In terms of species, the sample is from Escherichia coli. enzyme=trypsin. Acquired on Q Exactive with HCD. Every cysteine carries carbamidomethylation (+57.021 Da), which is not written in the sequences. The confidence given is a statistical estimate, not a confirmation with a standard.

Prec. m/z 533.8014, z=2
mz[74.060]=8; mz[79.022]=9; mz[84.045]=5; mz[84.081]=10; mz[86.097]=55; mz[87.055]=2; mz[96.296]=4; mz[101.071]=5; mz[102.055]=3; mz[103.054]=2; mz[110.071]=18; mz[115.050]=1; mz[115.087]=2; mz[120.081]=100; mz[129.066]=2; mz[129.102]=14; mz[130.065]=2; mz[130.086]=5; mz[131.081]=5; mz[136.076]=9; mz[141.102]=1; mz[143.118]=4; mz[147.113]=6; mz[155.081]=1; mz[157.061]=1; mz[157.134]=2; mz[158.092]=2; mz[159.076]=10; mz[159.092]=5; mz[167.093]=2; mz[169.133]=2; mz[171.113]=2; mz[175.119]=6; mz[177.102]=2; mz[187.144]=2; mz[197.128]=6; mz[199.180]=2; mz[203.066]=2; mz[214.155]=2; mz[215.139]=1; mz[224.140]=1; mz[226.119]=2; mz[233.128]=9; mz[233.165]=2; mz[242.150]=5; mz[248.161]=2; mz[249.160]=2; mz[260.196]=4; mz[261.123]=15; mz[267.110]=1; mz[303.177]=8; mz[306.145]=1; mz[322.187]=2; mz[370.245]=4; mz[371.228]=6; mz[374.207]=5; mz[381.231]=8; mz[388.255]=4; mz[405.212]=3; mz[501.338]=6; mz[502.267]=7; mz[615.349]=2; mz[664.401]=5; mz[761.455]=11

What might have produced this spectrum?
TGFPYIQLK
Match confidence: 0.99

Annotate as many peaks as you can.
a1 74.06
imm. Q-NH3 84.05
imm. K-NH3 84.08
imm. L/I 86.10
imm. Q 101.07
imm. F 120.08
y1-H2O 129.10
y1-NH3 130.09
a2 131.08
imm. Y 136.08
y1 147.11
b2 159.08
internal IQ-CO 214.16
internal PY-CO 233.13
internal IQ 242.15
y2 260.20
internal PY 261.12
b3 306.15
y3-H2O 370.25
y3-NH3 371.23
internal PYI 374.21
y6 2+ 381.23
y3 388.26
internal YIQ 405.21
y4 501.34
internal PYIQ 502.27
internal PYIQL 615.35
y5 664.40
y6 761.46